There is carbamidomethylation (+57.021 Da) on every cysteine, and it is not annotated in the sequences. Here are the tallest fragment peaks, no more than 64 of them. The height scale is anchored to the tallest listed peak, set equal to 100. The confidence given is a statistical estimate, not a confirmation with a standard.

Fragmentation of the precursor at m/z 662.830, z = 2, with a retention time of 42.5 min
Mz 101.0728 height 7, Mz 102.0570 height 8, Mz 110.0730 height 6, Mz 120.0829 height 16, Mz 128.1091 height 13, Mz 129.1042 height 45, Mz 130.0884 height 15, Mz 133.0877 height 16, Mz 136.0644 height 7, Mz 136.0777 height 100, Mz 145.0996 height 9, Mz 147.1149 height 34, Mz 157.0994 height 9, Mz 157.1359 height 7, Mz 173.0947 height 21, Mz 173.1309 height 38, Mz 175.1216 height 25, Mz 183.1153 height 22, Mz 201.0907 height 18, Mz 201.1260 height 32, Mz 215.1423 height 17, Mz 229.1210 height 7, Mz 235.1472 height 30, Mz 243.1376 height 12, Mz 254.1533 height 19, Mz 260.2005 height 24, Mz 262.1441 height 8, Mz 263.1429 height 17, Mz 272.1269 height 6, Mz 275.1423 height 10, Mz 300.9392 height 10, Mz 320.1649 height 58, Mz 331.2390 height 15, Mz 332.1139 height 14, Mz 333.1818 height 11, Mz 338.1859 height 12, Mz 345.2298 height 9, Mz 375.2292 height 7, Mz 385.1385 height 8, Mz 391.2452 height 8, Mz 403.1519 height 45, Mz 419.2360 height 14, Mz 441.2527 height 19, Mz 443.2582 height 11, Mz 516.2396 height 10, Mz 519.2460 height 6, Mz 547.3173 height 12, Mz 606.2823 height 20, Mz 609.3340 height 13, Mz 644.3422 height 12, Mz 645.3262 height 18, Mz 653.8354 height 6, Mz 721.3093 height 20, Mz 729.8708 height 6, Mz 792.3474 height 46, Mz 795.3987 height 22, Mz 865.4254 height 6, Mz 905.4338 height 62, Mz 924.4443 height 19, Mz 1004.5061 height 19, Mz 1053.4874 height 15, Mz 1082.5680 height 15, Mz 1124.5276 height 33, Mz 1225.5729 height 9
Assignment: VTAEEGESFLDK (near certain, 99%)
Modified residues: none | Formula: C57H89N13O23 | Theoretical neutral mass: 1323.6194 Da | Cleavages seen: 9 of 11 | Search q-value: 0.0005 | Protein match: Potassium-transporting ATPase ATP-binding subunit (kdpB, A0A2X0RXI4) | Measured neutral mass: 1323.645 Da | Order taken from the database: G6-E7, S8-F9
What each peak is:
* 147.1149 = y1
* 262.1441 = y2
* 375.2292 = y3
* 609.3340 = y5
* 795.3987 = y7
* 924.4443 = y8
* 1053.4874 = y9
* 1124.5276 = y10
* 1225.5729 = y11
* 201.1260 = b2
* 129.1042 = y1-H2O
* 130.0884 = y1-NH3
* 183.1153 = b2-H2O
* 254.1533 = b3-H2O
* 173.1309 = a2
* 403.1519 = EGES internal
* 102.0570 = imm. E
* 120.0829 = imm. F

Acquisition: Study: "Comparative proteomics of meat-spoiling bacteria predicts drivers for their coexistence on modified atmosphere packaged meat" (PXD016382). The sample: material: bacterial cells; medium: meat simulation medium; time: exponential growth phase. The protein sample was treated with trypsin for digestion. Fragmentation: HCD; instrument: Q Exactive HF-X.